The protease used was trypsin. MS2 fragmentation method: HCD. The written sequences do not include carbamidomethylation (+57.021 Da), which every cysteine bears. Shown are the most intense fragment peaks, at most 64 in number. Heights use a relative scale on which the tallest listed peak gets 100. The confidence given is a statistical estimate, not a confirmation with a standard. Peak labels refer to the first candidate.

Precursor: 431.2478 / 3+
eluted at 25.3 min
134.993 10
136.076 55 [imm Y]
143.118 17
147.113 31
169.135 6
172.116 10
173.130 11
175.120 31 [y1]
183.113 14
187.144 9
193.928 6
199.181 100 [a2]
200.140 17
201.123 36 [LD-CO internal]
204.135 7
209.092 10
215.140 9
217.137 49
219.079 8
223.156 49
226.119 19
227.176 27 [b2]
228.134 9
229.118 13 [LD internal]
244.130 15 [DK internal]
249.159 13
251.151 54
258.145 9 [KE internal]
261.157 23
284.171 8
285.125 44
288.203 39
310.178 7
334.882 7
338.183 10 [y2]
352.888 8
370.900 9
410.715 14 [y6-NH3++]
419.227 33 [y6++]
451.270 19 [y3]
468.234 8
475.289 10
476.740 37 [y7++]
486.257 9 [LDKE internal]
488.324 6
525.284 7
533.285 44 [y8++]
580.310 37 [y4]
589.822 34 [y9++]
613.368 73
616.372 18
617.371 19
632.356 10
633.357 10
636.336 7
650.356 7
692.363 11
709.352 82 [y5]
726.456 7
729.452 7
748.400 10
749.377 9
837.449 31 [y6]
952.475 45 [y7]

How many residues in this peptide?
Peptide length = 10 residues.

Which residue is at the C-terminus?
It is arginine (R).

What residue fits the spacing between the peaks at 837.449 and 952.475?
The observed gap, 115.026, agrees with the residue mass of aspartate (D), 115.027.

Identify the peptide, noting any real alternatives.
ILLDKEEIYR
Estimated probability: 0.99